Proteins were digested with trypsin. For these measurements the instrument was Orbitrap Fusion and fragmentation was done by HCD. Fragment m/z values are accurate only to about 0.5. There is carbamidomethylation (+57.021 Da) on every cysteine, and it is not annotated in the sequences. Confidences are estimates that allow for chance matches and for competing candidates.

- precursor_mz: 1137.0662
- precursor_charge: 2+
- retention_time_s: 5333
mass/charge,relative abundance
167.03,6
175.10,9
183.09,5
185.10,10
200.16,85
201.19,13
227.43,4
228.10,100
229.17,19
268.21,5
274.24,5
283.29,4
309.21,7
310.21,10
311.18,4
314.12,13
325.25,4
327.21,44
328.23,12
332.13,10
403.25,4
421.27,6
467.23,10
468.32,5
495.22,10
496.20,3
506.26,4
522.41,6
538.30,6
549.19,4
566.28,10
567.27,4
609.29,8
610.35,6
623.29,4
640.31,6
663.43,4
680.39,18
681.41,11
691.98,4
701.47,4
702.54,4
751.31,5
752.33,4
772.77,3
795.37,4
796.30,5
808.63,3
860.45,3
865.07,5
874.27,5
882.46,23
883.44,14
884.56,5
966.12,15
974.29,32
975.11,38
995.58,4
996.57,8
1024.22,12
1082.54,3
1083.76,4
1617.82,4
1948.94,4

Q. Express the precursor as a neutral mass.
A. Mass (neutral) 2272.118 Da, computed as (m/z − 1.00728) × 2.

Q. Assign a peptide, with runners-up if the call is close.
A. NIVPSFYAGQNSISDASTFVR - 99%

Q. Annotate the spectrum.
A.
  175.10 y1
  200.16 a2
  228.10 b2
  274.24 y2
  309.21 b3-H2O
  310.21 b3-NH3
  327.21 b3
  403.25 y3-H2O
  421.27 y3
  522.41 y4
  609.29 y5
  640.31 b6-H2O
  663.43 y6-NH3
  680.39 y6
  795.37 y7
  808.63 y15^2+
  882.46 y8
  883.44 y8 M+1
  974.29 y18^2+
  995.58 y9
  1082.54 y10

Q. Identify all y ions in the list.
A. y1, y2, y3, y4, y5, y6, y7, y8, y9, y10, y15 and y18.